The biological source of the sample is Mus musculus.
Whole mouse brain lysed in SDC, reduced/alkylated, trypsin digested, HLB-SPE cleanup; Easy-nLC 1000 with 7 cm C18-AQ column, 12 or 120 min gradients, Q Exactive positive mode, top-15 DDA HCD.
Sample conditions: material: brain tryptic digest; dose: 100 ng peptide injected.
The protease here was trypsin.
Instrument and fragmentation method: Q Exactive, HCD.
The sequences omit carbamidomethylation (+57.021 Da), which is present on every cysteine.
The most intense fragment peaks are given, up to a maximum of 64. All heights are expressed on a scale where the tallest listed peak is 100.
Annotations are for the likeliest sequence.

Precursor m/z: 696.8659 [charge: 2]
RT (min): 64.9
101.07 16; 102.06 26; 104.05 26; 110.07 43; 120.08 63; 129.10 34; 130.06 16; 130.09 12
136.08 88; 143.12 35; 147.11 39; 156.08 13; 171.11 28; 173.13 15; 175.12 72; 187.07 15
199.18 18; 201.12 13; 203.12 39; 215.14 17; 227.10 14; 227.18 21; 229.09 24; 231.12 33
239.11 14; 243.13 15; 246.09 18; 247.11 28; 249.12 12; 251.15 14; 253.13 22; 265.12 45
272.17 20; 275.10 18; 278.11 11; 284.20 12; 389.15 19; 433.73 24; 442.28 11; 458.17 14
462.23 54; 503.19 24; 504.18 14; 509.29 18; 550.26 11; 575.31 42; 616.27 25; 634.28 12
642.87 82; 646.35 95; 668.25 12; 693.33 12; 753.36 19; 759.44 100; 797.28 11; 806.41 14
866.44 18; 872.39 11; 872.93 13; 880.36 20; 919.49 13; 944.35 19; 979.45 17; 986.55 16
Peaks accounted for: 175.12 -> y1; 462.23 -> y4; 575.31 -> y5; 646.35 -> y6; 759.44 -> y7; 986.55 -> y9; 634.28 -> b5; 275.10 -> b2-18; 389.15 -> b3-18; 503.19 -> b4-18; 504.18 -> b4-17; 616.27 -> b5-18; 102.06 -> a1; 265.12 -> a2; 136.08 -> imm(Y)
Leading candidate: EYNNLLALGTER
Confidence: 99%
Molecular formula: C60H97N17O21 | Calculated monoisotopic mass: 1391.7045 Da | Precursor error: +9.2 ppm | Backbone bonds with an ion: 6 of 11 | Source protein: Liprin-alpha-2 (Ppfia2, Q8BSS9) | Position in protein: 1170-1181 | Organism: Mus musculus | Order taken from the database: E1-N3, N4-L5, G9-E11